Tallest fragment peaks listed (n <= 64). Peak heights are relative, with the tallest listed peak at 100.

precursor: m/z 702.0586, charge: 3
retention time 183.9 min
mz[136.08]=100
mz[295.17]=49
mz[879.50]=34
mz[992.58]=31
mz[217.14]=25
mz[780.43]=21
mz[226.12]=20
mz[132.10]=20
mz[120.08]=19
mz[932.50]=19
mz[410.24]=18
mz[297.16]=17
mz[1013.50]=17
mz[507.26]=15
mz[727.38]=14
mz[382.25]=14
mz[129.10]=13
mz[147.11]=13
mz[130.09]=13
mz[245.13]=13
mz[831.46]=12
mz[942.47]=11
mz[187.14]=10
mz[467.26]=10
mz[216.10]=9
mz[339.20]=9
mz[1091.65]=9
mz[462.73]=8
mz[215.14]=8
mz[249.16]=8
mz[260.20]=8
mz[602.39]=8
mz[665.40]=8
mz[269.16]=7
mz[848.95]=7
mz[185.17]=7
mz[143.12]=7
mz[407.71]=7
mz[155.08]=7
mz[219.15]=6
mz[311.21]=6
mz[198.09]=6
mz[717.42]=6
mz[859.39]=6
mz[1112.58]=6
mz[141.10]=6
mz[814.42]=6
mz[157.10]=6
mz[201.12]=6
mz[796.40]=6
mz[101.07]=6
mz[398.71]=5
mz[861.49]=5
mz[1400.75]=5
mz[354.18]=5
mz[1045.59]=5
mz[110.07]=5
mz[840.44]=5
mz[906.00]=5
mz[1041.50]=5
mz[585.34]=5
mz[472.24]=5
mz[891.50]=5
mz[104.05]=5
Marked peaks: 132.10 is y1 +I, 295.17 is y2 +Y, 665.40 is y5 +RTI, 780.43 is y6 +D, 879.50 is y7 +V, 992.58 is y8 +L, 1091.65 is y9 +V, 226.12 is b3 +APG, 297.16 is b4 +A, 410.24 is b5 +I, 467.26 is b6 +G, 727.38 is b8 +PY, 814.42 is b9 +S, 942.47 is b10 +Q, 1013.50 is b11 +A, 1112.58 is b12 +V, 848.95 is b17^2+, 861.49 is y7-H2O, 796.40 is b9-H2O, 840.44 is b17-NH3^2+, 141.10 is a2, 269.16 is a4, 382.25 is a5, 155.08 is internal-PG, 187.14 is internal-TI-CO, 198.09 is internal-SQ-H2O, 215.14 is internal-TI, 216.10 is internal-SQ, 339.20 is internal-PGAI, 101.07 is immonium Q, 136.08 is immonium Y
Shortlist:
* APGAIGPYSQAVLVDRTIYI (high, 90%)
PTMs: none
Molecular formula: C97H154N24O28
Theoretical neutral mass: 2103.1364 Da
Precursor error: +8.3 ppm
Cleavages seen: 15 of 19
From protein: 2-iminobutanoate/2-iminopropanoate deaminase (RIDA, P52758)
Location: 14-33
Organism: Homo sapiens
Precursor neutral mass: 2103.154 Da

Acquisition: The sample was prepared from Homo sapiens. Conditions of this sample: method: Q Exactive, LC-MS/MS. Fragmentation used: HCD.